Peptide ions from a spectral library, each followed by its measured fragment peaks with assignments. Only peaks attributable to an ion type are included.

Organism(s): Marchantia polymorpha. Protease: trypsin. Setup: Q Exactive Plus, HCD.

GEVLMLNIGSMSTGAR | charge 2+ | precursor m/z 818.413
766.349 <100> = y8,
993.475 <67> = y10,
286.139 <63> = b3,
1106.560 <52> = y11,
1237.599 <36> = y12,
879.433 <32> = y9,
399.222 <26> = b4,
187.071 <23> = b2,
709.329 <15> = y7,
530.262 <15> = b5,
175.118 <12> = y1,
491.255 <11> = y5,
245.131 <10> = int(LM),
258.144 <8> = a3,
622.295 <8> = y6,
371.226 <8> = a4,
1350.688 <7> = y13,
740.363 <7> = b7-NH3,
213.160 <7> = int(VL),
502.267 <6> = a5,
217.136 <6> = int(LM-CO),
185.164 <6> = int(VL-CO),
976.445 <6> = y10-NH3,
303.178 <6> = y3,
228.134 <5> = int(LN),
643.349 <5> = b6,
404.226 <5> = y4,
1089.533 <4> = y11-NH3,
344.199 <4> = int(VLM),
748.342 <4> = y8-H2O,
359.175 <4> = int(MLN),
853.449 <4> = b8-NH3,
102.055 <4> = immonium E,
104.053 <4> = immonium M,
1220.570 <3> = y12-NH3,
159.076 <3> = a2,
171.113 <3> = int(IG),
472.256 <3> = int(LMLN),
870.469 <3> = b8,
201.123 <3> = int(EV-CO),
615.351 <3> = a6,
757.391 <2> = b7,
143.118 <2> = int(IG-CO),
229.119 <2> = int(EV),
358.214 <2> = int(LML),
389.183 <2> = int(IGSM),
246.156 <2> = y2,
341.217 <2> = int(LNI),
200.138 <2> = int(LN-CO),
749.321 <2> = y8-NH3
Estimated probability: 0.99

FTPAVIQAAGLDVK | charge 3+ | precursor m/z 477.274
268.165 <100> = int(PAV),
221.128 <91> = a2,
673.385 <89> = y7,
169.097 <87> = int(PA),
531.312 <78> = y5,
120.081 <76> = immonium F,
246.181 <72> = y2,
602.349 <67> = y6,
249.123 <42> = b2,
101.071 <42> = immonium Q,
516.280 <40> = b5,
129.102 <34> = y1-H2O,
147.113 <33> = y1,
784.419 <30> = y8-NH3,
498.268 <27> = b5-H2O,
141.102 <25> = int(PA-CO),
361.207 <25> = y3,
801.444 <25> = y8,
286.139 <25> = int(GLD),
417.210 <24> = b4,
381.250 <24> = int(PAVI),
509.306 <18> = int(PAVIQ),
611.352 <18> = b6-H2O,
130.086 <17> = y1-NH3,
914.521 <17> = y9,
242.148 <17> = int(IQ),
229.118 <16> = int(LD),
357.175 <15> = int(AGLD),
171.112 <15> = int(AV),
629.370 <12> = b6,
392.221 <12> = y8-H2O^2+,
185.165 <10> = int(VI-CO),
201.123 <10> = int(LD-CO),
129.066 <10> = int(AG),
580.344 <10> = int(PAVIQA),
200.102 <9> = int(QA),
488.288 <9> = a5,
474.294 <9> = y4,
143.118 <8> = int(AV-CO),
270.145 <8> = int(TPA),
369.211 <8> = int(TPAV),
115.086 <8> = int(AA-CO),
313.187 <7> = int(IQA),
213.159 <7> = int(VI),
301.679 <6> = y6^2+,
783.434 <6> = y8-H2O,
328.163 <5> = b3-H2O,
591.349 <5> = y12^2+,
399.201 <5> = b4-H2O,
143.081 <5> = int(AA)
Estimated probability: 0.99